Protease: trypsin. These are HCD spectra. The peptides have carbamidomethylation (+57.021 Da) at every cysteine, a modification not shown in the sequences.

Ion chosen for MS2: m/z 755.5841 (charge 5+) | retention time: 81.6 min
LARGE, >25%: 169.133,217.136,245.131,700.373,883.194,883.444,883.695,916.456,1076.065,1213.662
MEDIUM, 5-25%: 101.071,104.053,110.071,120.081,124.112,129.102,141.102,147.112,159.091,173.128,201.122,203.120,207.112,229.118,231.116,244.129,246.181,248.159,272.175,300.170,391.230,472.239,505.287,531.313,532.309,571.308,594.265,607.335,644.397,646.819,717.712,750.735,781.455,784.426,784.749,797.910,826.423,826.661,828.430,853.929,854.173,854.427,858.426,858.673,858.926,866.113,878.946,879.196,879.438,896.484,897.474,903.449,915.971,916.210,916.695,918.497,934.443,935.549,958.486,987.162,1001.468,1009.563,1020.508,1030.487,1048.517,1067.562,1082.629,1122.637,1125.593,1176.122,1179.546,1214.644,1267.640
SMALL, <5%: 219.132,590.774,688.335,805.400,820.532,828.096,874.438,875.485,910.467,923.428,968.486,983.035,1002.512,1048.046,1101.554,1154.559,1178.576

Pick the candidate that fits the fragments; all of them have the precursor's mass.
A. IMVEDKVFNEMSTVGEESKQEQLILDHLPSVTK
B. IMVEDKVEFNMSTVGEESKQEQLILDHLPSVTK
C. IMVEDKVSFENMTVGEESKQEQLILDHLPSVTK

It's C: IMVEDKVSFENMTVGEESKQEQLILDHLPSVTK. For the b and y ions, the match counts are 20 for A, 20 for B and 23 for C.

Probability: 99%
Peak assignments: 217.136 (a2); 245.131 (b2); 1076.065 (y19++); 531.313 (y5); 129.102 (y1-H2O); 717.712 (y19+++); 147.112 (y1); 120.081 (immonium F); 1125.593 (y20++); 1009.563 (y9); 784.426 (y21+++); 750.735 (y20+++); 828.430 (y22+++ isotope); 104.053 (immonium M); 896.484 (y8); 987.162 (y26+++); 248.159 (y2); 781.455 (y7); 1067.562 (y19-NH3++); 391.230 (y7++); 866.113 (y23+++); 1122.637 (y10); 110.071 (immonium H); 644.397 (y6); 472.239 (int VEDK); 505.287 (y9++); 1176.122 (y21++); 101.071 (immonium Q); 646.819 (b11++); 983.035 (y17++); 1178.576 (b10); 828.096 (y22+++)